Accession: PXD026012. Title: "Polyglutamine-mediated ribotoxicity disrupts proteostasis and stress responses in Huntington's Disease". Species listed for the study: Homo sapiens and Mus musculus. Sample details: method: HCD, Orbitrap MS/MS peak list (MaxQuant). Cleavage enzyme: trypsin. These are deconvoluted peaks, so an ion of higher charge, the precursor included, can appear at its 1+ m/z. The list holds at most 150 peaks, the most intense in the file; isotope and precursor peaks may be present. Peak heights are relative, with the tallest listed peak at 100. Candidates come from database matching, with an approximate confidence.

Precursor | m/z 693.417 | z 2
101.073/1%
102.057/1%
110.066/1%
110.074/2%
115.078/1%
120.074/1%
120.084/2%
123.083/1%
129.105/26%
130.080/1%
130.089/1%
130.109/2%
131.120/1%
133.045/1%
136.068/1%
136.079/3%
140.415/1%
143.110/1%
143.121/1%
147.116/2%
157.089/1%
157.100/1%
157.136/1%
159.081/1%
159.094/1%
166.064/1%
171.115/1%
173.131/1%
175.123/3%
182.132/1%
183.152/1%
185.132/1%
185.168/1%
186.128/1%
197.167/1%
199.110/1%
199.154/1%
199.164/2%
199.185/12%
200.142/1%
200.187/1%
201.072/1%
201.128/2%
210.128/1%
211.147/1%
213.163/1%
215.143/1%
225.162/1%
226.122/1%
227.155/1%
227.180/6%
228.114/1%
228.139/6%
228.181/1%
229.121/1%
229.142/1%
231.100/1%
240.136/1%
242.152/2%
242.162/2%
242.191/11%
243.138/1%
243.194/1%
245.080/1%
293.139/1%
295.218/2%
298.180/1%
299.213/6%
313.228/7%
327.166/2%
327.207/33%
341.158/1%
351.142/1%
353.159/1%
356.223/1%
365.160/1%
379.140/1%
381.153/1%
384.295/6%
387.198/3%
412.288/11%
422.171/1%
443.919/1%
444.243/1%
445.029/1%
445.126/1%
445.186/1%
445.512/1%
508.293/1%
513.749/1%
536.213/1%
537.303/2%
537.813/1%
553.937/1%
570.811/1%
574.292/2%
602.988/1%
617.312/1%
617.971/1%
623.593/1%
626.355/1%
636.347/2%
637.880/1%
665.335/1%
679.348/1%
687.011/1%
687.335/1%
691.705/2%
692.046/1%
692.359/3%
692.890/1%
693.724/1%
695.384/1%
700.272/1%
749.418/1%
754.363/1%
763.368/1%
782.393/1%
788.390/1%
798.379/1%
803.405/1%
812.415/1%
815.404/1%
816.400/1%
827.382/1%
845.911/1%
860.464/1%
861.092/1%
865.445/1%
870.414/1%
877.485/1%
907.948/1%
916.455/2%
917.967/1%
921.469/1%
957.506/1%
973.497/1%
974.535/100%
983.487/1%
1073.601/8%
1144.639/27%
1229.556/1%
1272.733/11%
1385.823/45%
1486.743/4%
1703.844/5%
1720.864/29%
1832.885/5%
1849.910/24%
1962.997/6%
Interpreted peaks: y5 (636.347), y6 +L (749.418), y7 +Q (877.485), y8 +P (974.535), y9 +V (1073.601), y9++ (537.303), y10 +A (1144.639), y11 +K (1272.733), b4 (412.288), y7-NH3 (860.464), y8-NH3 (957.506), b2-NH3 (225.162), a4 (384.295), parent (1385.823)
Suggested sequence: IKAVPQLQGYLR, probability 99%
PTMs: none
Molecular formula: C64H108N18O16
Theoretical neutral mass: 1384.8191 Da
Cleavages seen: 7 of 11
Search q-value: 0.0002
From protein: Large ribosomal subunit protein eL6 (Rpl6, P47911)
Residues: 269-280